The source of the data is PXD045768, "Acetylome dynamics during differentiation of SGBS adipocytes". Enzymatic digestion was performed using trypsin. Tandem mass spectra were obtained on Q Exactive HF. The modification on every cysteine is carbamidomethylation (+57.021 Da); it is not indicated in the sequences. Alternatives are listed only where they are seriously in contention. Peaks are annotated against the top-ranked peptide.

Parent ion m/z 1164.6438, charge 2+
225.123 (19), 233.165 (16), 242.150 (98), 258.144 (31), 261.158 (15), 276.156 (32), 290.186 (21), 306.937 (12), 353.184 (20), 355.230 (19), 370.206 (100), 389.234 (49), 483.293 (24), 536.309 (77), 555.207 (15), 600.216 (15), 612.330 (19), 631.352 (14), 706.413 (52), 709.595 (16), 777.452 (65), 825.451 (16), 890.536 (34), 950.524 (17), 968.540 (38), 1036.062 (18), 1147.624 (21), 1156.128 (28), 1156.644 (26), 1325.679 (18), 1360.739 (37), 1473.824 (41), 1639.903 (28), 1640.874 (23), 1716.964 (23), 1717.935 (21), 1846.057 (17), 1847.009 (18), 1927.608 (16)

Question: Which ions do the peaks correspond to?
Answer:
- b2-NH3, 225.12
- FL-CO internal, 233.17
- b2, 242.15
- y2-H2O, 258.14
- FL internal, 261.16
- y2, 276.16
- b3-NH3, 353.18
- b3, 370.21
- y3, 389.23
- b4, 483.29
- y4, 536.31
- b5, 612.33
- y5, 706.41
- y6, 777.45
- y7, 890.54
- b8-H2O, 950.52
- b8, 968.54
- precursor-NH3++, 1156.13
- b11, 1325.68
- y11, 1360.74
- y12, 1473.82
- y14, 1716.96

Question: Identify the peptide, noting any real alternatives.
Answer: LQQLEDKLNNELLAK[Acetyl]FLEK 99%